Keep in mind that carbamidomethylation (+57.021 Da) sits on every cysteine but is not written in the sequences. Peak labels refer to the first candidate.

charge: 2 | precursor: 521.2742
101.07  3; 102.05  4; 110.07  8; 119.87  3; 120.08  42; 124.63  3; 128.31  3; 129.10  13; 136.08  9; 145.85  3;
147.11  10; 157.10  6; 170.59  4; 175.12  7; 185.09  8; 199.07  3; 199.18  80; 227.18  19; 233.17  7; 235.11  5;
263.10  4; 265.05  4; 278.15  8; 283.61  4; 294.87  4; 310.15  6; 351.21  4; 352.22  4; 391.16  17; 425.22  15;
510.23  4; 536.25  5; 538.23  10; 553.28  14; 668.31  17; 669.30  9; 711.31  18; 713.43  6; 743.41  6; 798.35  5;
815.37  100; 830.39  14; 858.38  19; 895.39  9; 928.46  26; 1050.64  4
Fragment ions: 147.11: y1 +K | 278.15: y2 +M | 425.22: y3 +F | 553.28: y4 +Q | 668.31: y5 +D | 815.37: y6 +F | 928.46: y7 +L | 227.18: b2 +LL | 129.10: y1-H2O | 536.25: y4-NH3 | 798.35: y6-NH3 | 199.18: a2 | 235.11: FD-CO internal | 263.10: FD internal | 391.16: FDQ internal | 538.23: FDQF internal | 101.07: imm Q | 120.08: imm F
Peptide: LLFDQFMK
How sure: 0.99
Modifications: none
Elemental formula: C50H76N10O12S
Explained intensity: 69%
Backbone bonds with an ion: 7 of 7
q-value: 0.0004

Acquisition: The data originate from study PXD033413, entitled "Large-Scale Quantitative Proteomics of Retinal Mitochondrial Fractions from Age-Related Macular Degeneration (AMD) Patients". This sample is of Homo sapiens origin. Sample details: material: retinal pigment epithelium, organelle-enriched fraction; clinical group: no AMD (Minnesota Grading System stage 1). Enzyme used for proteolysis: trypsin. Acquisition instrument: Orbitrap Fusion Lumos.